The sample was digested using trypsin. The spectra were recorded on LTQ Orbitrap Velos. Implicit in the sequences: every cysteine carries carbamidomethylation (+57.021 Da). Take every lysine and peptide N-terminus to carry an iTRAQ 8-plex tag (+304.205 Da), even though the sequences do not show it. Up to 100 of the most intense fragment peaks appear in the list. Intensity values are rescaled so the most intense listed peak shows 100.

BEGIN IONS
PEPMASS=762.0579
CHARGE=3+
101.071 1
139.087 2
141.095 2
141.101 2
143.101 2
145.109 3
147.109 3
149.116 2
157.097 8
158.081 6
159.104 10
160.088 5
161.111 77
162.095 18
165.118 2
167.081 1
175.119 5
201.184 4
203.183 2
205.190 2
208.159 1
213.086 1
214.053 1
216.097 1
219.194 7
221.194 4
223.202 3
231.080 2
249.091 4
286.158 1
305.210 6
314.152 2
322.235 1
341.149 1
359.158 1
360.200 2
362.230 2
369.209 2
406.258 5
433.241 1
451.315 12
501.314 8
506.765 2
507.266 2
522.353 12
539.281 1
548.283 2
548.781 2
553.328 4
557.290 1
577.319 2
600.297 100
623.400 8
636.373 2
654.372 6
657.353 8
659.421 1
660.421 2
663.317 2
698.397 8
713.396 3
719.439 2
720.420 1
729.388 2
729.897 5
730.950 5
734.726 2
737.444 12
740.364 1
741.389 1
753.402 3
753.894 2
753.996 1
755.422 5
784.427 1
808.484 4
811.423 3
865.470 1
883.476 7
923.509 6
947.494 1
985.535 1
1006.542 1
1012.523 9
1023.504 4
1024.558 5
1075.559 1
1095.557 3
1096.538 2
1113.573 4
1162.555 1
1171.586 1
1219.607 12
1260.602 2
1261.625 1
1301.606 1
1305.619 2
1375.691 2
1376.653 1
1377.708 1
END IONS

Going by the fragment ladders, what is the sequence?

Converting the precursor at m/z 762.0579 (3+) to neutral mass gives 2283.152 Da.

Here is the y series, read from the C-terminus and starting from water plus a proton (19.018):
y1 451.315: +432.297 = K(+304.21)
y2 522.353: +71.038 = A
y3 623.400: +101.047 = T
y4 737.444: +114.044 = N
y5 808.484: +71.040 = A
y6 923.509: +115.025 = possibly D
y7 1024.558: +101.049 = T
y8 1171.586: +147.028 = M(+15.99)
Going from the last y ion to the whole peptide (MH+): 1112.57 = residues not identified by this step

b ions read from the N-terminal end; the starting point is a proton (1.007):
b1 406.258: +405.251 = T with the terminal +304.21
b2 553.328: +147.070 = F
b3 654.372: +101.044 = T
b4 755.422: +101.050 = T
b5 883.476: +128.054 = Q
b6 1012.523: +129.047 = E
b7 1113.573: +101.050 = T
b8 1260.602: +147.029 = M(+15.99)

Together the steps give TFTTQETM(ox)T<115.025>ANTAK, with each open stretch written as its mass.

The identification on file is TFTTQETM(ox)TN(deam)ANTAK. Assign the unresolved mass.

Gap 115.025 -> N(deam) (115.027)
The whole peptide comes to 2283.151 Da, against 2283.152 measured.

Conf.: 99%
Fragment ions: y4 at 737.44, y1 at 451.32, y2 at 522.35, b6 at 1012.52, y3 at 623.40, b5 at 883.48, y6 at 923.51, b3 at 654.37, whole tag at 305.21, b4 at 755.42, y7 at 1024.56, b1 at 406.26, y5 at 808.48, b7 at 1113.57, b2 at 553.33, b7-H2O at 1095.56, b8 at 1260.60, b7-NH3 at 1096.54, y4-H2O at 719.44, b3-H2O at 636.37, y7-H2O at 1006.54, y4-NH3 at 720.42, b5-H2O at 865.47, y8 at 1171.59, int. TQE at 359.16, immonium Q at 101.07